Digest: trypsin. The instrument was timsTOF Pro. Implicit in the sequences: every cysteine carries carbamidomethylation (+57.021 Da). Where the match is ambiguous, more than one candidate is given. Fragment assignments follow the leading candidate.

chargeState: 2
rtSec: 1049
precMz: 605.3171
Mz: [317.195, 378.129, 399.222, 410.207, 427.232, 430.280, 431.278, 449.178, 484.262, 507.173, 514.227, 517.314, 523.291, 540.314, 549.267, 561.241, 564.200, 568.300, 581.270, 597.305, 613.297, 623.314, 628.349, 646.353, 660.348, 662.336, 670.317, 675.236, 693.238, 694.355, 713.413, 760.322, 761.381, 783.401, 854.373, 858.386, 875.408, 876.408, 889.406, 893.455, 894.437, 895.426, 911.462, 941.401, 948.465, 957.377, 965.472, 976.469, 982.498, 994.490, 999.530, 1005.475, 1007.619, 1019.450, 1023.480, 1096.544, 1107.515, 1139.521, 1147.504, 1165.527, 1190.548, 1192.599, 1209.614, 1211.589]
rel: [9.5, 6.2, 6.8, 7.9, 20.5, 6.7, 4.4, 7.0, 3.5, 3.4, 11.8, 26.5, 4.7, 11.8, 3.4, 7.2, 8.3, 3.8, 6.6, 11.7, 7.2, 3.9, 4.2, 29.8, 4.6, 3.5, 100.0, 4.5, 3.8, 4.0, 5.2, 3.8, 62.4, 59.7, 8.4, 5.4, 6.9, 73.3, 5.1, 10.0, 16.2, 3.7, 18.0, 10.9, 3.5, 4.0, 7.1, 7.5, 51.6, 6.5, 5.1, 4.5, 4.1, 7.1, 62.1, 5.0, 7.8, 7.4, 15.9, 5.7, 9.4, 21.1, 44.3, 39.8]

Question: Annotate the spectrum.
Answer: y5 = 514.227 | y6 = 613.297 | y7 = 670.317 | y8 = 783.401 | y9 = 911.462 | y10 = 982.498 | y11 = 1096.544 | b4 = 427.232 | b5 = 540.314 | y9-H2O = 893.455 | y9-NH3 = 894.437 | y10-NH3 = 965.472 | b4-NH3 = 410.207 | b5-NH3 = 523.291

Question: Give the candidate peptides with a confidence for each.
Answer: LNAQIGVDTHAA, 99%

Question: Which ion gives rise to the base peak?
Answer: Identity of m/z 670.317: y7 - the last 7 residues (GVDTHAA), charge 1+.

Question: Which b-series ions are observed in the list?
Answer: b4 and b5.